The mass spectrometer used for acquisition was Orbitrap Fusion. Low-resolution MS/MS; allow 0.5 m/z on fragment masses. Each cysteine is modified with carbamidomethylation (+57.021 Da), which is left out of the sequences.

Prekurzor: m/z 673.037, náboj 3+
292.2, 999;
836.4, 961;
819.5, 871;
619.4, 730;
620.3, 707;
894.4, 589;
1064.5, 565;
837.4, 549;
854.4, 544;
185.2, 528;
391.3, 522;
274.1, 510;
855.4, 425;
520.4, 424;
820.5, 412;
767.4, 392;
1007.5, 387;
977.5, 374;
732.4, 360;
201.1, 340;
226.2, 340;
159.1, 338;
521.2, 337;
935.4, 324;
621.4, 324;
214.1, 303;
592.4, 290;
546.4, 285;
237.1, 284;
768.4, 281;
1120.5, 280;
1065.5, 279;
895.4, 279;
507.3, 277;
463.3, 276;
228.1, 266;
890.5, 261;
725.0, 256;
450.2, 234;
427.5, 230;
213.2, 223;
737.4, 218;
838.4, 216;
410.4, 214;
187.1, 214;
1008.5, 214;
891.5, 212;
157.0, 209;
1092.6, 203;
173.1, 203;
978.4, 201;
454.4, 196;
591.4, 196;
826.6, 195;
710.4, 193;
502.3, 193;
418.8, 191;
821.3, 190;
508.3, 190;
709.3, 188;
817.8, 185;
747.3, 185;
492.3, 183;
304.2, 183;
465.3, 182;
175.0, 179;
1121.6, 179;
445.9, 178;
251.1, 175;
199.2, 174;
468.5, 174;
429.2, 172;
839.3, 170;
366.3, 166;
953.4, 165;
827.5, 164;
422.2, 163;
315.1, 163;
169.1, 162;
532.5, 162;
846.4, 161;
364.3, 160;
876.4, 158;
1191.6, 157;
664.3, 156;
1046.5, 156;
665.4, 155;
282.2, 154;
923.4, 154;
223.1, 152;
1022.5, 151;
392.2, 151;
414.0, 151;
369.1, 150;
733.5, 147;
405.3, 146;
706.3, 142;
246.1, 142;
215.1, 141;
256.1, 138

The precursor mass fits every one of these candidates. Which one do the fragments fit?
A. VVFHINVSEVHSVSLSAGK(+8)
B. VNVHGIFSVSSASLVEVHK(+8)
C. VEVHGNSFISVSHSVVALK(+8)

B.

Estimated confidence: high
Peak annotations: b2 214.1 | y2-H2O 274.1 | y2 292.2 | y3 391.3 | y3 iso1 392.2 | y7 2+ 410.4 | y8 2+ 445.9 | b4 450.2 | b5 507.3 | y4 520.4 | y5 619.4 | y6 732.4 | y6 iso1 733.5 | b7 767.4 | y7 819.5 | y7 iso1 820.5 | b8-H2O 836.4 | b8-H2O iso1 837.4 | b8 854.4 | y8 890.5 | b9 953.4 | y9 977.5 | y9 iso1 978.4 | y10 1064.5 | y10 iso1 1065.5